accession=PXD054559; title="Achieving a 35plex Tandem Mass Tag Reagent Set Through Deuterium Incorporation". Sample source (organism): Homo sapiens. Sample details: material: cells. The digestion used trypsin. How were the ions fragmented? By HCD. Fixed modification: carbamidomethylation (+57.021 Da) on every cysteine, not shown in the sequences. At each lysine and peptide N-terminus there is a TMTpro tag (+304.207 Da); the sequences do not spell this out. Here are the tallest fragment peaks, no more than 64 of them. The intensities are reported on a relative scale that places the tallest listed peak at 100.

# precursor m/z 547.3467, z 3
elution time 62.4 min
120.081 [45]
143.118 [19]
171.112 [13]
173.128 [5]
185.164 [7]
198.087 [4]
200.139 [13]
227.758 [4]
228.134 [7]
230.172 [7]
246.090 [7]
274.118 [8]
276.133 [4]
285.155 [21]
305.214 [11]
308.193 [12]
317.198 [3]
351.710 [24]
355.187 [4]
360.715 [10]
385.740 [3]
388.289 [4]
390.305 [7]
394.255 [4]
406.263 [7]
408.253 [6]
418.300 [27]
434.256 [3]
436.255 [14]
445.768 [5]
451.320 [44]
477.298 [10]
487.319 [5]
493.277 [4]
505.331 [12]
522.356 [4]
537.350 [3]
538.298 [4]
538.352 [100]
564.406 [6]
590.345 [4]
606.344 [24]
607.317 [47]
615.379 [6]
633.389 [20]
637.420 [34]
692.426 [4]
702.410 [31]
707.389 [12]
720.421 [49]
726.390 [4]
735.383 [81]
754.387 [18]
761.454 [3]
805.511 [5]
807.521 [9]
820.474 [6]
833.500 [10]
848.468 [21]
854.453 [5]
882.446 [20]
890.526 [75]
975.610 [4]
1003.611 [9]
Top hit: LSQSLGLVSK (99%)
Elemental formula: C61[13C]14H132N14[15N]4O21; Monoisotopic mass: 1639.0166 Da; Precursor error: +1.0 ppm; Bonds covered: 9 of 9; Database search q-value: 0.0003; Protein match: 3'-5' RNA helicase YTHDC2 (YTHDC2, Q9H6S0); Protein positions: 81-90; Organism: Homo sapiens; Order not shown by the fragments: none
Assigned peaks: [(143.12, "int. LG-CO"), (171.11, "int. LG"), (305.21, "intact tag"), (390.31, "a1"), (418.30, "b1"), (451.32, "y1"), (487.32, "b2-H2O"), (505.33, "b2"), (538.35, "y2"), (615.38, "b3-H2O"), (633.39, "b3"), (637.42, "y3"), (692.43, "a4"), (702.41, "b4-H2O"), (720.42, "b4"), (805.51, "a5"), (807.52, "y5"), (833.50, "b5"), (890.53, "b6"), (975.61, "a7"), (1003.61, "b7")]